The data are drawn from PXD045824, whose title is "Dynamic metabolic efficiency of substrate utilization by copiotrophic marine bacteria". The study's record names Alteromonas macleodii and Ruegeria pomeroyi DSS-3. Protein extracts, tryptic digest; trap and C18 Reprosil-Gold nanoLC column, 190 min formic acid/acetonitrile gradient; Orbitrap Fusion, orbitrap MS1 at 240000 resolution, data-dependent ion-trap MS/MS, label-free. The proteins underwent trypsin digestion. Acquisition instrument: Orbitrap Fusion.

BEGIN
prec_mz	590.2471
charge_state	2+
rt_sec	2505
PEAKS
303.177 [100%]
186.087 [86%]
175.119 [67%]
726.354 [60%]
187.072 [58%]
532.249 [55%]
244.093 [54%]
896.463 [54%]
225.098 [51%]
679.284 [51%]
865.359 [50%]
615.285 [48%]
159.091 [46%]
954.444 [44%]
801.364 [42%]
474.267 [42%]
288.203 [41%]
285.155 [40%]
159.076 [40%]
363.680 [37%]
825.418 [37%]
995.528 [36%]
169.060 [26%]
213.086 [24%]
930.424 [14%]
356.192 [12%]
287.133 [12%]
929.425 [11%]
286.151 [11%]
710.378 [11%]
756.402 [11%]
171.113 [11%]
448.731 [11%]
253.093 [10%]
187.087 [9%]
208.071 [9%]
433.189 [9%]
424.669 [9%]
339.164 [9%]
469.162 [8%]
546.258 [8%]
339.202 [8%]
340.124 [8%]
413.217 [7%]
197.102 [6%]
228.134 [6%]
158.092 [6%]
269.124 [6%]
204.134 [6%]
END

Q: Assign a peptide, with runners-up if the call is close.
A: GEGAWM(ox)NDQR
ID confidence: very strong, 99%

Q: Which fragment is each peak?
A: 158.09 y1-NH3, 159.08 a2, 159.09 immonium W, 169.06 b2-H2O, 175.12 y1, 187.07 b2, 244.09 b3, 286.15 y2-NH3, 303.18 y2, 424.67 y6-NH3++, 433.19 y6++, 532.25 y4, 615.29 y5-CH4SO, 679.28 y5, 801.36 y6-CH4SO, 865.36 y6, 929.43 y8-CH4SO
Probable co-eluting peptide: GQVAVHDGEIR/2 at m/z 590.81, with 186.09 b2, 285.16 b3, 288.20 y2, 356.19 b4, 474.27 y4, 726.35 y6, 825.42 y7, 896.46 y8, 995.53 y9